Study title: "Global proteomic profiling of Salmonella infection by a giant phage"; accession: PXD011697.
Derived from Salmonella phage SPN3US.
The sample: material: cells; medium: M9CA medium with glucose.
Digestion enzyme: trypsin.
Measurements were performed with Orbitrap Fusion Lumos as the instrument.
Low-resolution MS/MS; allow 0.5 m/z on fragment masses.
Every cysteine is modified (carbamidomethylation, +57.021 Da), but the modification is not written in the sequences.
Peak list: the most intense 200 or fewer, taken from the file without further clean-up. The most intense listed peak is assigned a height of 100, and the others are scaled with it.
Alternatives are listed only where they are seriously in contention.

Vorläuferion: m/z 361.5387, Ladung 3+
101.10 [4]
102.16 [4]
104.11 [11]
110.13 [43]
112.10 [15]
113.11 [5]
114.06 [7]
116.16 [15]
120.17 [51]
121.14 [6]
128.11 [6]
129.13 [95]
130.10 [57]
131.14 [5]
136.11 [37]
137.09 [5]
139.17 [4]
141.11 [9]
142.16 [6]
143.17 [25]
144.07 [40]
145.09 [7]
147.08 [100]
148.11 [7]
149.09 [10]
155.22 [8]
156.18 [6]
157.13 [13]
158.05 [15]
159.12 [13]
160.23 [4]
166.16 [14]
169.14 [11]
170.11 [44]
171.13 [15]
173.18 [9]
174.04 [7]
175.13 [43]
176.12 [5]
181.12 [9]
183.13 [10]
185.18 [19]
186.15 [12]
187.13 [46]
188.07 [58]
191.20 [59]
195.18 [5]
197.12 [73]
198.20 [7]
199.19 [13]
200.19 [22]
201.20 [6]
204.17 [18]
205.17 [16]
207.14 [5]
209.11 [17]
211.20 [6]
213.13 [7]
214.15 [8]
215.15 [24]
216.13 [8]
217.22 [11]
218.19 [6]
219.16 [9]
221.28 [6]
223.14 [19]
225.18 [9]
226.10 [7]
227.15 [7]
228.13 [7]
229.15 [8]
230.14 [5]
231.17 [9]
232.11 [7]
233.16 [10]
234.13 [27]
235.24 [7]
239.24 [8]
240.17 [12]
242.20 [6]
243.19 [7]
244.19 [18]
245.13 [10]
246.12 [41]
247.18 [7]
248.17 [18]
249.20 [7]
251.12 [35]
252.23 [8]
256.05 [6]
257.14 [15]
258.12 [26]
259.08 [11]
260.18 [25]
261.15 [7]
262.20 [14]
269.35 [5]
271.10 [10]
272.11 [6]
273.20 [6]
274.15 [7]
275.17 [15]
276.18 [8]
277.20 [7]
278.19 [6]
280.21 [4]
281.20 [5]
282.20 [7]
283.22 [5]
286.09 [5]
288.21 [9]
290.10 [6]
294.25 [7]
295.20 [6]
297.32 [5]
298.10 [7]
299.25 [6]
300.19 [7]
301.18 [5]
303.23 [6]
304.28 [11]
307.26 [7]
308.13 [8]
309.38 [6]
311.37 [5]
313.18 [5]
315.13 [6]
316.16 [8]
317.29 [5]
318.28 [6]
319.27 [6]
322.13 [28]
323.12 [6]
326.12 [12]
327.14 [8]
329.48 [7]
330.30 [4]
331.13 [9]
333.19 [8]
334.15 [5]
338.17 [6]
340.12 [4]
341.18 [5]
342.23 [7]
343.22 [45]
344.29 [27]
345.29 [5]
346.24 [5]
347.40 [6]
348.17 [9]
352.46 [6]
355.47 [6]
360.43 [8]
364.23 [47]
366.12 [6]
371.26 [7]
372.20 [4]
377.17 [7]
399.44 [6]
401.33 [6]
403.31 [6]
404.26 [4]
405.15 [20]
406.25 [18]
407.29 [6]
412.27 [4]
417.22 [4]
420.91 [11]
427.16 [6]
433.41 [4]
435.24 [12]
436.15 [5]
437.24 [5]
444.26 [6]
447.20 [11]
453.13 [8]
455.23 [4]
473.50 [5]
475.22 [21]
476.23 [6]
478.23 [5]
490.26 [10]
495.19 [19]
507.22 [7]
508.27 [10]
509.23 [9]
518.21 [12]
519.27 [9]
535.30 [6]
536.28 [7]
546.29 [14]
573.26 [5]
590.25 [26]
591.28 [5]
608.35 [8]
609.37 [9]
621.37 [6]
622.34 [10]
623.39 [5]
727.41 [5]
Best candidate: EILHALMQK (firm)
Theoretical neutral mass: 1081.5954 Da; Intensity explained: 16%; Backbone bonds with an ion: 6 of 8; Precursor neutral mass: 1081.594 Da
What each peak is:
y(1) 147.08
y(2) 275.17
y(4)(2+) 260.18
y(5) 590.25
y(6) 727.41
y(6)(2+) 364.23
y(7)(2+) 420.91
y(1)-H2O 129.13
a(2) 215.15
imm M 104.11
imm H 110.13
y(5) M+1 591.28